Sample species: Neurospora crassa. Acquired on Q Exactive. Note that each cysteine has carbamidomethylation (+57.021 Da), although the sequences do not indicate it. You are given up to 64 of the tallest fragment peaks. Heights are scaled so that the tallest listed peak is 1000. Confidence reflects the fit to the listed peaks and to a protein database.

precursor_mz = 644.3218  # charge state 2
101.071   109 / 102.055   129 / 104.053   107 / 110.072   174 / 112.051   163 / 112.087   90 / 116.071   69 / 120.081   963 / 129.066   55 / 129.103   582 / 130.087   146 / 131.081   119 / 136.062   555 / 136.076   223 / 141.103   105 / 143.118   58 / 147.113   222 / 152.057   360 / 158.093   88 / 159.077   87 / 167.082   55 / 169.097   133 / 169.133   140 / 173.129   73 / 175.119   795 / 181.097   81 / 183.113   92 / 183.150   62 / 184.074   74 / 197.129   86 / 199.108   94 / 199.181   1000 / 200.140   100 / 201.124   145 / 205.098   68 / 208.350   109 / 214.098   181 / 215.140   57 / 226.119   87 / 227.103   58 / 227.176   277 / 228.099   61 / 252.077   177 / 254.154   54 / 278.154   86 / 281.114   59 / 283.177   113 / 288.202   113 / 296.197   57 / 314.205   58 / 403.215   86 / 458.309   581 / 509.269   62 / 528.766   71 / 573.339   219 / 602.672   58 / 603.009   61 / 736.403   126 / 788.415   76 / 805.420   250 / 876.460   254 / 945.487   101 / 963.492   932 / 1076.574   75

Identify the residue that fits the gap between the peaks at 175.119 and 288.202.
The spacing of 113.083 matches leucine or isoleucine (L/I), whose residue mass is 113.084.

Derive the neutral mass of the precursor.
1286.629 Da, obtained as 2 × (m/z − 1.00728).

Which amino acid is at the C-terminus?
That is arginine (R).

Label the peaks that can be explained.
y1 +R 175.119
y2 +L 288.202
y4 +GL 458.309
y5 +D 573.339
y6 +Y 736.403
b2 +IL 227.176
b3 +S 314.205
y1-NH3 158.093
y7-H3PO4 805.420
y7-H3PO4²⁺ 403.215
y8-H3PO4 876.460
y9-H3PO4 963.492
y10-H3PO4 1076.574
b3-H2O 296.197
a2 199.181
int(SA-CO) 131.081
int(SA) 159.077
int(LS-CO) 173.129
int(LS-H2O) 183.113
int(LS) 201.124
imm R-NH3 112.087
imm Y 136.076

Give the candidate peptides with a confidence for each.
#1 ILSAS[Phospho]YDGLLR	99%

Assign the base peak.
The ion observed at m/z 199.181 is a2. It represents the first 2 residues (IL), charge 1+, minus CO.

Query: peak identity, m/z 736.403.
The peak at m/z 736.403 is assigned to y6, which represents the last 6 residues (YDGLLR), charge 1+.

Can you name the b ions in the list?
b2 and b3.

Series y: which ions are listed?
y1, y2, y4, y5 and y6.